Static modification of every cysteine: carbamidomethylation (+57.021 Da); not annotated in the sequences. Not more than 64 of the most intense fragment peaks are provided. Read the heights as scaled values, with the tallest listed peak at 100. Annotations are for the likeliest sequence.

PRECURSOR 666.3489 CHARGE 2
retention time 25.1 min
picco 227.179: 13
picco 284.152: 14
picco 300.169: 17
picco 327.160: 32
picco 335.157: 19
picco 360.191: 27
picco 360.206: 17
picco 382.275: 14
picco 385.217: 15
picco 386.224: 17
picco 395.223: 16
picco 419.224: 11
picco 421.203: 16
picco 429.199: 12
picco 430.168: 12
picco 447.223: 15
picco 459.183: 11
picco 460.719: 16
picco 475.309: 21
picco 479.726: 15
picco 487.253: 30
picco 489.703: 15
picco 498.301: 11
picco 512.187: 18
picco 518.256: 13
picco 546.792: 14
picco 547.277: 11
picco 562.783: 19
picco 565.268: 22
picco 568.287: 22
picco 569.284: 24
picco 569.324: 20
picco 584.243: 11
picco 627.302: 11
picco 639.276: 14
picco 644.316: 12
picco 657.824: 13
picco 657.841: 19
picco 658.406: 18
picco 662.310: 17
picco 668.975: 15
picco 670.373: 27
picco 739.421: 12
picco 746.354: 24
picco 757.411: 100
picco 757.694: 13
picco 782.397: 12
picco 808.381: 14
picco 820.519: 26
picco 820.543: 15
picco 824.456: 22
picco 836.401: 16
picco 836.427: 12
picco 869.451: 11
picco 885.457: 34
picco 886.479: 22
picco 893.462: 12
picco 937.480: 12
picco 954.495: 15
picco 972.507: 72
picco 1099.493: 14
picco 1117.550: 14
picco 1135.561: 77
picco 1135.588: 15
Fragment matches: 385.217 y3 +THK; 498.301 y4 +L; 757.411 y7 +STA; 972.507 y9 +SQ; 1135.561 y10 +Y; 568.287 y10^2+; 360.191 b3 +PVY; 447.223 b4 +S; 662.310 b6 +QS; 954.495 y9-H2O; 1117.550 y10-H2O; 419.224 a4; 657.841 precursor-NH3^2+
Leading candidate: PVYSQSTALTHK
Match probability: 99%
Modified residues: none; Molecular formula: C59H94N16O19; Backbone bonds with an ion: 7 of 11; Measured neutral mass: 1330.683 Da

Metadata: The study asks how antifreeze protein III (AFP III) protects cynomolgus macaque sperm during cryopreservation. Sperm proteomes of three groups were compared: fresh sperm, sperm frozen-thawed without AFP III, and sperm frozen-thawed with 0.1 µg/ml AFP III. The sample: organism: Macaca fascicularis; material: sperm. For digestion, trypsin was used. Spectrometer: timsTOF Pro.